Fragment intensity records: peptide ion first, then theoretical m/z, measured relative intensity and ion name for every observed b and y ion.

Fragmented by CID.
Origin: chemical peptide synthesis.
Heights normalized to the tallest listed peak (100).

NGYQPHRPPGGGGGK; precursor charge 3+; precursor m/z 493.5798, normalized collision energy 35
172.072 3 b(2)
313.666 7 y(8)^2
318.177 8 y(4)
335.135 27 b(3)
391.717 16 y(9)^2
427.207 10 b(7)^2
432.220 3 y(6)
460.246 13 y(10)^2
463.194 8 b(4)
475.733 12 b(8)^2
508.773 100 y(11)^2
529.273 5 y(7)
572.802 24 y(12)^2
581.281 2 b(11)^2
626.326 11 y(8)
638.302 2 b(13)^2
654.334 25 y(13)^2
666.813 7 b(14)^2
682.845 15 y(14)^2
697.305 3 b(6)
853.406 2 b(7)

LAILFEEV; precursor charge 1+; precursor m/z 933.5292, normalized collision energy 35
298.213 4 b(3)
376.171 4 y(3)
411.297 5 b(4)
523.240 13 y(4)
558.365 25 b(5)
636.324 24 y(5)
687.408 44 b(6)
749.408 21 y(6)
816.450 100 b(7)
820.445 1 y(7)

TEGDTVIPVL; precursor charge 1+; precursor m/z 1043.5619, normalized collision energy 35
328.223 3 y(3)
403.146 12 b(4)
441.307 12 y(4)
504.194 2 b(5)
540.376 2 y(5)
603.262 13 b(6)
716.346 100 b(7)
813.472 2 y(8)
912.467 28 b(9)

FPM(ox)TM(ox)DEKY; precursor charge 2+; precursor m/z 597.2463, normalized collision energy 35
182.081 5 y(1)
245.128 5 b(2)
310.176 11 y(2)
392.164 5 b(3)
439.219 50 y(3)
475.186 18 y(7)^2
493.212 11 b(4)
506.709 11 b(8)^2
523.712 100 y(8)^2
554.246 7 y(4)
640.247 7 b(5)
701.281 5 y(5)
755.274 68 b(6)
802.329 16 y(6)
884.316 39 b(7)
949.364 18 y(7)
1012.411 16 b(8)
1046.417 5 y(8)

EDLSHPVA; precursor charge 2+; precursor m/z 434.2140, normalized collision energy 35
189.123 4 y(2)
212.121 2 y(4)^2
245.077 3 b(2)
255.637 2 y(5)^2
286.176 14 y(3)
291.630 3 b(5)^2
312.179 9 y(6)^2
340.156 14 b(6)^2
358.161 3 b(3)
369.693 12 y(7)^2
389.690 100 b(7)^2
423.235 17 y(4)
510.267 22 y(5)
582.252 2 b(5)
623.351 9 y(6)
738.378 3 y(7)
778.373 3 b(7)